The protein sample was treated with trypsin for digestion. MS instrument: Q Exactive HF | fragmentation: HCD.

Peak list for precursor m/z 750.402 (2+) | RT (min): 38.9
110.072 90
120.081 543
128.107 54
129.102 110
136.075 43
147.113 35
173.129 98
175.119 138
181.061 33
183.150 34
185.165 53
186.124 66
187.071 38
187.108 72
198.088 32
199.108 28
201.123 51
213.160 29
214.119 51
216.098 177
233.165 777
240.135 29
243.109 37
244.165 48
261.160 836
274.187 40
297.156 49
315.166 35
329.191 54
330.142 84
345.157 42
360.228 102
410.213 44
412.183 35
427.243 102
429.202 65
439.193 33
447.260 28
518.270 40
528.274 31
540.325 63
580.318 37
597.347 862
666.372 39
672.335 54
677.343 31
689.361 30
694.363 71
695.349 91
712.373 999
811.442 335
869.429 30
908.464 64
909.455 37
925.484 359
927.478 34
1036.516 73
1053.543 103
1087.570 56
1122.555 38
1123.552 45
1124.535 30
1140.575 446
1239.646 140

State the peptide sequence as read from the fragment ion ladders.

Precursor m/z = 750.402, charge = 2+, neutral mass = 1498.789 Da.

In the y series, reading runs from the C-terminus and begins at water plus a proton (19.018):
y1 175.119: +156.101 = R
y2 274.187: +99.068 = V
y3 427.243: +153.056 = H(+15.99)
y4 540.325: +113.082 = L/I
y5 597.347: +57.022 = G
y6 712.373: +115.026 = D
y7 811.442: +99.069 = V
y8 925.484: +114.042 = N
y9 1053.543: +128.059 = Q
y10 1140.575: +87.032 = S
y11 1239.646: +99.071 = V
Delta mass, final y ion to intact peptide (MH+): 260.15 = tentatively F + L/I, order unknown

b-ion series, N-terminus onward, starting at 1.007 (a proton):
b2 261.160: +260.153 = tentatively F + L/I, order unknown
b3 360.228: +99.068 = V
b4 447.260: +87.032 = S
b6 689.361: +242.101 = tentatively N + Q, order unknown

That gives {260.153}VSQNVDGLH(ox)VR; these steps do not settle the rest. I and L are not distinguished.

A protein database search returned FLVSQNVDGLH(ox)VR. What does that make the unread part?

260.153 Da is FL, whose residues add up to 260.152.
Total: 1498.789 Da calculated, 1498.789 Da from the precursor.

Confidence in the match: high
Matched peaks: immonium H 110.072; immonium F 120.081; y1 175.119; LV-CO internal 185.165; NV-CO internal 186.124; VS internal 187.108; SQ-H2O internal 198.088; LV internal 213.160; NV internal 214.119; SQ internal 216.098; a2 233.165; QN internal 243.109; b2 261.160; y2 274.187; VSQ-H2O internal 297.156; VSQ internal 315.166; SQN internal 330.142; b3 360.228; y3-NH3 410.213; y3 427.243; DGLH(ox) internal 439.193; b4 447.260; y9-H2O 2+ 518.270; y4 540.325; y5-NH3 580.318; y5 597.347; b6-NH3 672.335; b6 689.361; y6-H2O 694.363; y6-NH3 695.349; y6 712.373; y7 811.442; y8-NH3 908.464; y8 925.484; y9-NH3 1036.516; y9 1053.543; y10-H2O 1122.555; y10-NH3 1123.552; y10 1140.575; y11 1239.646